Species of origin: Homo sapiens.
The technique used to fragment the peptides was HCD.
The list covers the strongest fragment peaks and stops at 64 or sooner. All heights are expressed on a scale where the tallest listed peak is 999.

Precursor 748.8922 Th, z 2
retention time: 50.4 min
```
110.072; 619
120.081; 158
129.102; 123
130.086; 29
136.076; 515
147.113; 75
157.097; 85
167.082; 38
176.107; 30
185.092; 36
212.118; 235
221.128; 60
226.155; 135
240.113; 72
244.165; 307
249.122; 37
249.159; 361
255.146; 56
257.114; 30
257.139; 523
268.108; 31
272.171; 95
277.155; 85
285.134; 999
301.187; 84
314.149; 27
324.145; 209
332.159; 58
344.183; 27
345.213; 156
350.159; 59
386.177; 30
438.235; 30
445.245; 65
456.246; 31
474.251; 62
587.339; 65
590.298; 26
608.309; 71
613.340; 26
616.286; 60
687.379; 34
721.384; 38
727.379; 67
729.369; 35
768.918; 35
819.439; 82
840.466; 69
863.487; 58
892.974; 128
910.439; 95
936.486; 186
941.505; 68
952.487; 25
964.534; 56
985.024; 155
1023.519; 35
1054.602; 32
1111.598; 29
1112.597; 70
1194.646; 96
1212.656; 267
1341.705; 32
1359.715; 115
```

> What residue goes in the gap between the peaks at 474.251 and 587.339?
It works out to 113.088, which fits leucine or isoleucine (L/I) (residue mass 113.084).

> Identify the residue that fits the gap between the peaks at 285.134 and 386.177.
The gap comes to 101.043. The residue that fits is threonine (T), residue mass 101.048.

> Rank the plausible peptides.
HFTFTLYLETPK - 99%

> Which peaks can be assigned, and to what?
147.113 [y1], 244.165 [y2], 345.213 [y3], 474.251 [y4], 587.339 [y5], 863.487 [y7], 964.534 [y8], 1111.598 [y9], 1212.656 [y10], 1359.715 [y11], 285.134 [b2], 386.177 [b3], 910.439 [b7], 1023.519 [b8], 129.102 [y1-H2O], 130.086 [y1-NH3], 226.155 [y2-H2O], 456.246 [y4-H2O], 1194.646 [y10-H2O], 1341.705 [y11-H2O], 616.286 [b5-H2O], 729.369 [b6-H2O], 257.139 [a2], 221.128 [FT-CO internal], 249.122 [FT internal], 249.159 [LY-CO internal], 277.155 [LY internal], 344.183 [LET internal], 110.072 [immonium H], 120.081 [immonium F], 136.076 [immonium Y]

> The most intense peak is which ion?
The peak at m/z 285.134 belongs to b2, i.e. the first 2 residues (HF), charge 1+.

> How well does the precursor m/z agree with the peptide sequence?
That is an error of -0.8 ppm, since the calculated m/z is 748.8928.